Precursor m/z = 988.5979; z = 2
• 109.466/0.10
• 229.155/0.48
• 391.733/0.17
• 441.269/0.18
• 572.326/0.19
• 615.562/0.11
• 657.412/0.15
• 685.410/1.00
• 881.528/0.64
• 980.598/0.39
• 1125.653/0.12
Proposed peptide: [TMT6plex]-DLNLPVVGSQIVGLIPL
Assignment confidence: good, 90%
Also possible: nothing close
Modifications: a TMT 6/10/11-plex tag on the N-terminus
Molecular formula: C89[13C]4H159N20[15N]O25
Mass error: -5.5 ppm
Explained intensity: 81%
Bond coverage: 5 of 16
Source protein: Formimidoyltransferase-cyclodeaminase (ftcd, A0A8M1PIL2)
Protein's organism: Danio rerio
Observed mass: 1975.181 Da
Peptide ends: one end was not made by the enzyme
Order taken from the database: D1-N3, P5-V6, G8-I15, P16-L17
Matched peaks: y2 229.155, b3 572.326, a4 657.412, b4 685.410, b6 881.528, b7 980.598

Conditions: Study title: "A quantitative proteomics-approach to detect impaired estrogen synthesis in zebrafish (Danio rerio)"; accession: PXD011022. Species of origin: Danio rerio. Sample conditions: material: liver; time: 21 days exposure. Proteolysis was carried out with trypsin. Run on Q Exactive.